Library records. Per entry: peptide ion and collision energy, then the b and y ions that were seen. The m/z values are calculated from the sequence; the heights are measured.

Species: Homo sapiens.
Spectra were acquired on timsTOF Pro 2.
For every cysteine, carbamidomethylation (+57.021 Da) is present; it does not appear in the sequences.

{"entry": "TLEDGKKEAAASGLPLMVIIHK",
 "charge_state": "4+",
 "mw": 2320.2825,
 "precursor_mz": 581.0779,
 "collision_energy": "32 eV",
 "peakList": {"284.172": [68, "y2"],"397.256": [13, "y3"],"459.209": [76, "b4"],"510.340": [68, "y4"],"609.408": [15, "y5"],"629.817": [100, "b13^2"],"686.359": [77, "b14^2"],"740.449": [28, "y6"],"853.533": [46, "y7"],"1258.627": [13, "b13"]}}

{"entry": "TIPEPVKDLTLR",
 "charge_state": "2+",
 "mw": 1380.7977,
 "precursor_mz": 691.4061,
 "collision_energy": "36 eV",
 "peakList": {"502.335": [48, "y4"],"617.362": [84, "y5"],"745.457": [22, "y6"],"844.525": [100, "y7"],"941.578": [80, "y8"],"1070.620": [56, "y9"],"1167.673": [22, "y10"]}}

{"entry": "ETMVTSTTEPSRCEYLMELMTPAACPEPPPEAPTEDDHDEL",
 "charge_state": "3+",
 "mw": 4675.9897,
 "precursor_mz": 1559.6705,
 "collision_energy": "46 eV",
 "peakList": {"231.098": [48, "b2"],"974.399": [20, "y17^2"],"980.424": [64, "b9"],"1093.963": [65, "y20^2"],"1141.464": [9, "y10"],"1144.487": [42, "y21^2"],"1246.047": [44, "b21^2"],"1266.549": [19, "y23^2"],"1331.070": [44, "y24^2"],"1365.610": [34, "b24^2"],"1396.590": [46, "y25^2"],"1445.625": [39, "b25^2"],"1558.673": [21, "b27^2"],"1561.665": [100, "y14"]}}

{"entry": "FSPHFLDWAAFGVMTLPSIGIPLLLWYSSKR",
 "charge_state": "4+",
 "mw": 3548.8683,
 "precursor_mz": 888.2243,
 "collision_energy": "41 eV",
 "peakList": {"235.108": [43, "b2"],"390.246": [38, "y3"],"551.261": [88, "b9^2"],"631.866": [62, "y10^2"],"640.341": [57, "y5"],"688.408": [67, "y11^2"],"688.825": [100, "b12^2"],"738.359": [41, "b13^2"],"773.461": [16, "y13^2"],"826.421": [35, "y6"],"865.504": [70, "y15^2"],"1030.478": [14, "b8"],"1052.589": [32, "y8"],"1101.515": [19, "b9"],"1116.135": [16, "y20^2"],"1172.552": [62, "b10"],"1262.726": [64, "y10"],"1376.642": [39, "b12"],"1432.831": [62, "y12"]}}

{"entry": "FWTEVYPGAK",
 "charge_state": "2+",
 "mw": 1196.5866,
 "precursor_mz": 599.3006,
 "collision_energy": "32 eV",
 "peakList": {"275.171": [6, "y3"],"334.155": [11, "b2"],"372.224": [100, "y4"],"435.203": [14, "b3"],"535.287": [37, "y5"],"564.245": [14, "b4"],"634.356": [29, "y6"],"763.398": [6, "y7"],"826.377": [32, "b6"],"864.446": [64, "y8"],"1050.526": [15, "y9"]}}

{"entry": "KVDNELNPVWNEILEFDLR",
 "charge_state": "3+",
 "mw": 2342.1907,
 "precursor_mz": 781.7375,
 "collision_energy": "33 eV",
 "peakList": {"288.203": [34, "y2"],"343.198": [29, "b3"],"350.187": [21, "b6^2"],"396.716": [17, "y6^2"],"403.230": [23, "y3"],"407.209": [31, "b7^2"],"453.258": [6, "y7^2"],"455.735": [33, "b8^2"],"457.241": [15, "b4"],"505.269": [24, "b9^2"],"550.298": [73, "y4"],"574.801": [23, "y9^2"],"586.283": [24, "b5"],"598.309": [59, "b10^2"],"655.330": [23, "b11^2"],"667.841": [23, "y10^2"],"679.341": [73, "y5"],"699.367": [29, "b6"],"719.852": [42, "b12^2"],"765.901": [21, "y12^2"],"776.394": [29, "b13^2"],"792.425": [100, "y6"],"813.410": [64, "b7"],"905.509": [51, "y7"],"910.463": [4, "b8"],"970.991": [29, "b16^2"],"1009.531": [68, "b9"],"1034.552": [27, "y8"],"1148.595": [42, "y9"],"1195.611": [15, "b10"],"1309.654": [4, "b11"],"1334.674": [48, "y10"],"1433.742": [9, "y11"],"1438.696": [20, "b12"],"1530.795": [4, "y12"],"1664.864": [10, "b14"]}}